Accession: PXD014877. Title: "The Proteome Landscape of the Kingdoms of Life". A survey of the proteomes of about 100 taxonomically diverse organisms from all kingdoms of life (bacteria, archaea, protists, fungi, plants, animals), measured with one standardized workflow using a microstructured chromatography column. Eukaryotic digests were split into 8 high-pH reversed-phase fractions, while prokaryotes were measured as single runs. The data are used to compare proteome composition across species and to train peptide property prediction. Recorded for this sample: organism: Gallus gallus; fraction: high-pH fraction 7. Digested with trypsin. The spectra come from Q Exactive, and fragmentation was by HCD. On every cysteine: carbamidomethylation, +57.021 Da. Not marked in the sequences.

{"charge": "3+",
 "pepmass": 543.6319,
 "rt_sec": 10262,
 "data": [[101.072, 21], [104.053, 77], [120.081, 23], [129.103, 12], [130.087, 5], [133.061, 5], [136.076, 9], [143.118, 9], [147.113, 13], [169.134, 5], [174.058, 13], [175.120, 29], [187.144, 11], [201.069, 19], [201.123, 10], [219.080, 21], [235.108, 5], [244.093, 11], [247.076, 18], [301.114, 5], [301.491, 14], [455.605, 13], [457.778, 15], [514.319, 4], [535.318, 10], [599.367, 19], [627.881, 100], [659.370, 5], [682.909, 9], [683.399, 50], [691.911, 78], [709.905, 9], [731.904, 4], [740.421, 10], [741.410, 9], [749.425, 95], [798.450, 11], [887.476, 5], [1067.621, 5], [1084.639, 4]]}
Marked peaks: 101.072: imm(Q), 104.053: imm(M), 175.120: y1, 219.080: a2, 244.093: internal-DQ, 247.076: b2, 301.114: internal-DQG, 457.778: y7(2+), 514.319: y8(2+), 599.367: y10(2+), 627.881: y11(2+), 682.909: y12-H2O(2+), 683.399: y12-NH3(2+), 691.911: y12(2+), 740.421: y13-H2O(2+), 749.425: y13(2+), 798.450: y6-NH3, 1067.621: y9-NH3, 1084.639: y9
Match: MDQGIGLVLEELRR, probability 0.99
Mods: none
Elemental formula: C69H121N21O22S
Calculated mass: 1627.8716 Da
Precursor mass error: +1.4 ppm
Bonds covered: 8 of 13
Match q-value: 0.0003
From protein: N-sulfoglucosamine sulfohydrolase (SGSH, A0A8V1AHD9)
Location: 320-333
Species: Gallus gallus
Precursor neutral mass: 1627.874 Da
Order not fixed by the main ion series: V8-R13